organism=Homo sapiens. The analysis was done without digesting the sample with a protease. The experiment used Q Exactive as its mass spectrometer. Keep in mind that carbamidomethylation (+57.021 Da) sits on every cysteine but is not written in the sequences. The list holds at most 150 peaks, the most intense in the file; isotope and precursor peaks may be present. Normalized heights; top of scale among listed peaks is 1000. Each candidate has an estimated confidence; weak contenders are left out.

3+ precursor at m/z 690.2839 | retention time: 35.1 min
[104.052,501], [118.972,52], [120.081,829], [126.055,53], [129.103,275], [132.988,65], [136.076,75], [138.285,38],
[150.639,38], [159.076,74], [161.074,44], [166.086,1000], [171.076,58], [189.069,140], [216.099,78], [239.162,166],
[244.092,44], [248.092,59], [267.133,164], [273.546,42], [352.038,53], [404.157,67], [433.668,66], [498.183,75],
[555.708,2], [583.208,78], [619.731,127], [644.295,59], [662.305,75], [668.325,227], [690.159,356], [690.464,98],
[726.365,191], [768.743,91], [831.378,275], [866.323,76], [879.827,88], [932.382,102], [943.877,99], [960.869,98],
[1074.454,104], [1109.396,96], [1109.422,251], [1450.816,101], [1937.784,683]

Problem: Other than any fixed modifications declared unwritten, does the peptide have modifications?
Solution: No, none.

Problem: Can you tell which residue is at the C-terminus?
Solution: Phenylalanine [F].

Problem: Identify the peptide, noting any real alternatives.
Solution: MGPCHGPEENEYKSEGTF (near certain, 99%)

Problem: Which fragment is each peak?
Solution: 104.052 (imm M) | 120.081 (imm F) | 136.076 (imm Y) | 159.076 (internal-GT) | 161.074 (a2) | 166.086 (y1) | 189.069 (b2) | 216.099 (internal-EN-CO) | 244.092 (internal-EN) | 267.133 (y2) | 433.668 (b8(2+)) | 498.183 (b9(2+)) | 583.208 (b5) | 619.731 (b11(2+)) | 668.325 (y6) | 831.378 (y7) | 866.323 (b8) | 932.382 (y16-NH3(2+)) | 943.877 (b17-NH3(2+)) | 960.869 (y17-NH3(2+)) | 1074.454 (y9) | 1109.422 (b10) | 1937.784 (y17)

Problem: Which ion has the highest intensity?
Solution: The signal at m/z 166.086 is annotated y1: the last residue (F), charge 1+.

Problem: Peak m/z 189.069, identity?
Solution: m/z 189.069 is labelled b2, which refers to the first 2 residues (MG), charge 1+.